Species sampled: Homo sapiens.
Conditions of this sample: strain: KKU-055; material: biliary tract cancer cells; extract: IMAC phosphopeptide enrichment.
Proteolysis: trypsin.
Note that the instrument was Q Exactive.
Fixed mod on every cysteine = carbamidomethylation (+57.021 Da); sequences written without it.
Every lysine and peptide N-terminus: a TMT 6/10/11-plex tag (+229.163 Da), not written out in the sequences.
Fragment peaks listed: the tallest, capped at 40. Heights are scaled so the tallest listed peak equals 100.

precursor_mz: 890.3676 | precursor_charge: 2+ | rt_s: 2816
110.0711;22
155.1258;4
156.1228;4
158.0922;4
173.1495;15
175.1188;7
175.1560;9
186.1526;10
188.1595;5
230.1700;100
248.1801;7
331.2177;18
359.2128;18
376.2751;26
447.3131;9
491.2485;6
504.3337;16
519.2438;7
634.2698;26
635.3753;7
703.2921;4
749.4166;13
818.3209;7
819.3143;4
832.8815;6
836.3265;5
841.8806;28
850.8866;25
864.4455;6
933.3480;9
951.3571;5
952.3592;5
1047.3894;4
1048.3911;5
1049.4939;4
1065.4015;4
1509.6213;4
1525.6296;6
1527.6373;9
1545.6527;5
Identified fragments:
mz,ion
230.1700,tag ion
376.2751,y(1)
634.2698,b(3)
359.2128,b(1)
331.2177,a(1)
504.3337,y(3)
749.4166,y(5)
933.3480,b(6)-H3PO4
447.3131,y(2)
818.3209,b(5)-H3PO4
519.2438,b(2)
635.3753,y(4)
491.2485,a(2)
864.4455,y(6)
1048.3911,b(7)-H3PO4+i
703.2921,b(4)-H3PO4
1047.3894,b(7)-H3PO4
Proposed sequence: ECDS[+79.9663]DDNMGAK, secure
Elemental formula: C61[13C]8H113N16[15N]2O30PS2
Calculated mass: 1778.7258 Da
Precursor mass error: -2.9 ppm
Share of listed intensity explained: 59%
Cleavages seen: 9 of 10
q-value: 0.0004